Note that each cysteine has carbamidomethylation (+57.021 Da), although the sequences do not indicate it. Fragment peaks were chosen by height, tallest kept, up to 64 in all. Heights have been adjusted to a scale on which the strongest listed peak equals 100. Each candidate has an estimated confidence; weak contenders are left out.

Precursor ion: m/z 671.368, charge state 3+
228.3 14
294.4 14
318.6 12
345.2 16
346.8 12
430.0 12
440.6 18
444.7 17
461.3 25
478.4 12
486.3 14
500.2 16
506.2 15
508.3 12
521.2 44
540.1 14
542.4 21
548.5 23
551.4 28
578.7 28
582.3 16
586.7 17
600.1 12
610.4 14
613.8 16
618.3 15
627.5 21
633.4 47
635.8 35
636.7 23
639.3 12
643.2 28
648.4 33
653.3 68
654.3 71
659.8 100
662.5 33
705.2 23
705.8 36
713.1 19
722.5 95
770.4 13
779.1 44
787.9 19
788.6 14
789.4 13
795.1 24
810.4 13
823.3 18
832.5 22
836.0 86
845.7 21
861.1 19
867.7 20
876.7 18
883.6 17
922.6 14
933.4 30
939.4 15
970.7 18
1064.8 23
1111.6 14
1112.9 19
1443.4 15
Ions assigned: y4 (478.4); y6 +GI (648.4); y7 +G (705.8); y12++ (600.1); y13++ +A (635.8); y15++ +SS (722.5); y16++ +L (779.1); y17++ +N (836.0); b13++ (654.3); y4-NH3 (461.3); b5-H2O (551.4); b6-NH3 (639.3); b17-H2O++ (832.5)
First choice: ELVNLSSAHVGSLGGIM(+15.99)AIK
How sure: high
Elemental formula: C87H150N24O28S | Monoisotopic mass: 2011.0772 Da | Explained intensity: 32% | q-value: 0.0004 | Observed mass: 2011.082 Da | Residues whose order the peaks leave open: E1-V3, H9-L13, G15-I16, M17-K20

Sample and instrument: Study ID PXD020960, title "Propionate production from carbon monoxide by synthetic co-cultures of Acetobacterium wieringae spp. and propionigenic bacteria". Species listed for the study: Acetobacterium wieringae and Anaerotignum neopropionicum DSM 3847. The sample: strain: Acetobacterium wieringae strain JM + Anaerotignum neopropionicum DSM 3847; material: cell pellet; treatment: carbon monoxide with 20 mM acetate; medium: basal medium with 1 mM formate, 0.1 g/L yeast extract, 20 mM acetate, CO/N2/CO2 (50:30:20) headspace; time: day 15; extract: SDS lysate, in-gel trypsin digest; fraction: gel slice 2. Proteolysis: trypsin. MS/MS on LTQ Orbitrap, fragmentation by CID. Fragments were measured at unit resolution, so match them within 0.5 m/z.